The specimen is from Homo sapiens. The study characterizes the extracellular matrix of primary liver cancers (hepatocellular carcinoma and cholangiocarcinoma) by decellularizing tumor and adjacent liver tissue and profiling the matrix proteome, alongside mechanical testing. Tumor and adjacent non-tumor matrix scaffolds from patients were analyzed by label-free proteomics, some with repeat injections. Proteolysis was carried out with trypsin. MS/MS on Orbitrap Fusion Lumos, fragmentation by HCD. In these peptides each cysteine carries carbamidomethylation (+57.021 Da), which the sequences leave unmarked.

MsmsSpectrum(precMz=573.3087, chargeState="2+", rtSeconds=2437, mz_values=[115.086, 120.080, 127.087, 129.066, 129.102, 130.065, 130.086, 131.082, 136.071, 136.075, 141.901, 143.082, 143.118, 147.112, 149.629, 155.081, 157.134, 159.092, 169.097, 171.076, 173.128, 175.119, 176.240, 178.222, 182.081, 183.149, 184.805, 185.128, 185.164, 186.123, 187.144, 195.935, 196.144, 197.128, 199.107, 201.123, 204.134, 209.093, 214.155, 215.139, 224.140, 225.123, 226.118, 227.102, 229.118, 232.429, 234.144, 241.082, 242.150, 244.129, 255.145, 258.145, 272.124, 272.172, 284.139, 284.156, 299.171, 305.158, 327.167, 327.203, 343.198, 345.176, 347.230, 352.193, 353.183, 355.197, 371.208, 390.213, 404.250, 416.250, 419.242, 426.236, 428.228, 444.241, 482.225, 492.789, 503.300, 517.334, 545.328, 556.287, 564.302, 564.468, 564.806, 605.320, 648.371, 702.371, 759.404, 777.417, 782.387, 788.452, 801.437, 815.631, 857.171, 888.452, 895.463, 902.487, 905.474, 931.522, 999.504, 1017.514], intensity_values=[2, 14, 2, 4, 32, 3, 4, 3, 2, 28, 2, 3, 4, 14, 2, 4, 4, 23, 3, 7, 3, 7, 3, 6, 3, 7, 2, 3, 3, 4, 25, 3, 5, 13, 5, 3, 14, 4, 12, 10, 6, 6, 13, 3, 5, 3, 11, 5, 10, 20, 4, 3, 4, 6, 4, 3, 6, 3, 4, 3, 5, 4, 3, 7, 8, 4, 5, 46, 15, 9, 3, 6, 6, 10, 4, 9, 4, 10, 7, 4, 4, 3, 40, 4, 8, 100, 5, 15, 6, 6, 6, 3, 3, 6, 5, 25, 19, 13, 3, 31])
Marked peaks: 175.119 y1 +R, 272.172 y2 +P, 419.242 y3 +F, 605.320 y4 +W, 702.371 y5 +P, 801.437 y6 +V, 902.487 y7 +T, 1017.514 y8 +D, 244.129 b2 +KD, 345.176 b3 +T, 444.241 b4 +V, 255.145 y2-NH3, 999.504 y8-H2O, 226.118 b2-H2O, 227.102 b2-NH3, 327.167 b3-H2O, 426.236 b4-H2O, 416.250 a4, 564.302 precursor-H2O^2, 120.080 immonium F, 159.092 immonium W
Possible sequences: {"KDTVPWFPR": "very high"}
Modifications: none
Theoretical neutral mass: 1144.6029 Da
Explained intensity: 34%
Backbone bonds with an ion: 8 of 8
Protein: Phenylalanine-4-hydroxylase (PAH, P00439)
Location: 115-123
Order not shown by the fragments: none